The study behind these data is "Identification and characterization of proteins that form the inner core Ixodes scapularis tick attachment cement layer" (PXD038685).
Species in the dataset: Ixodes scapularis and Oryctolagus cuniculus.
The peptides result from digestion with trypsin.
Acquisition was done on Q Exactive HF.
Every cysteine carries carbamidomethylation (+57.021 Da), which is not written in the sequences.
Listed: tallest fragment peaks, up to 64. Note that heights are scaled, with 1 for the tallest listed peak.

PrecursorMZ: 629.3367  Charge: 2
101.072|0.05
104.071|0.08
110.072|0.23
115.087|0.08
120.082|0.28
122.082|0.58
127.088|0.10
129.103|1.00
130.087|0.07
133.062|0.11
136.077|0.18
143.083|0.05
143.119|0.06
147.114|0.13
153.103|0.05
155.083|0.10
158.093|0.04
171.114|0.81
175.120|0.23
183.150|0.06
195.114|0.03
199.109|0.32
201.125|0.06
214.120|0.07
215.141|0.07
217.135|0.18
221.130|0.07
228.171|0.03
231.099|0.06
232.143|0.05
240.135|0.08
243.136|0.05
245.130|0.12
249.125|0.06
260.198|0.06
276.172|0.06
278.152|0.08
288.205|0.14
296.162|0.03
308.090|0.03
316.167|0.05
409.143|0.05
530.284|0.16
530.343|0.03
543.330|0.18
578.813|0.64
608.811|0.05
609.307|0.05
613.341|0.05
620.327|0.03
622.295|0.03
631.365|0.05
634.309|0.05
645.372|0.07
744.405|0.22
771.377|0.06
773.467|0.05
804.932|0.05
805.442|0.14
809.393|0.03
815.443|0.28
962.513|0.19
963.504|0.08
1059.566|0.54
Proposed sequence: TPPFANSPTLGR 0.99
PTMs: none | Precursor mass error: +6.0 ppm | Precursor neutral mass: 1256.659 Da
Ions assigned: 120.08 is imm(F); 158.09 is y1-NH3; 171.11 is a2; 175.12 is y1; 195.11 is internal PP; 199.11 is b2; 215.14 is internal TL; 217.14 is internal PF-CO; 232.14 is y2; 245.13 is internal PF; 278.15 is b3-H2O; 296.16 is b3; 316.17 is internal PFA; 530.28 is y10^2; 543.33 is y5; 578.81 is y11^2; 613.34 is y6-NH3; 620.33 is precursor-H2O^2; 744.41 is y7; 815.44 is y8; 962.51 is y9; 1059.57 is y10